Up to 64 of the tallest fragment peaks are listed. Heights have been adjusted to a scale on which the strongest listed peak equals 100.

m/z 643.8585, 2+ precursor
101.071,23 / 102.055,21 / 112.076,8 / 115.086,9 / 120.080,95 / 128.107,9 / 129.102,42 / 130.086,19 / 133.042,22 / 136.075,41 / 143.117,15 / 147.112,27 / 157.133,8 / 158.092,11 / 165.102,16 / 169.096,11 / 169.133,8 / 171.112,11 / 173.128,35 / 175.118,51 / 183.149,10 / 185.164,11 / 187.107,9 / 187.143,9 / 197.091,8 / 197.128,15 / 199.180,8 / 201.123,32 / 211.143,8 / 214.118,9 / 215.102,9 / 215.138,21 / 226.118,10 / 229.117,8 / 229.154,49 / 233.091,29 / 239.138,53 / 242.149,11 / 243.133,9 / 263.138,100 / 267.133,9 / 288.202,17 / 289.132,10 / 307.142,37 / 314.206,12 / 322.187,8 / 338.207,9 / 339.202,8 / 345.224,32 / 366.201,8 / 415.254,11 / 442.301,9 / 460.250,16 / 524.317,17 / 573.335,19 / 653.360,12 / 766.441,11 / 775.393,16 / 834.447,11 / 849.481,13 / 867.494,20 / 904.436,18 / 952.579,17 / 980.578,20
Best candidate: no peptide assigned
Precursor neutral mass: 1285.702 Da

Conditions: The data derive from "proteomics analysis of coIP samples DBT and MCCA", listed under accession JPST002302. The biological material was derived from Mus musculus. Sample conditions: genotype: wild type; treatment: anti-MCCA antibody pull-down. For digestion, trypsin was used. Fragment spectra were generated by HCD and measured on Q Exactive.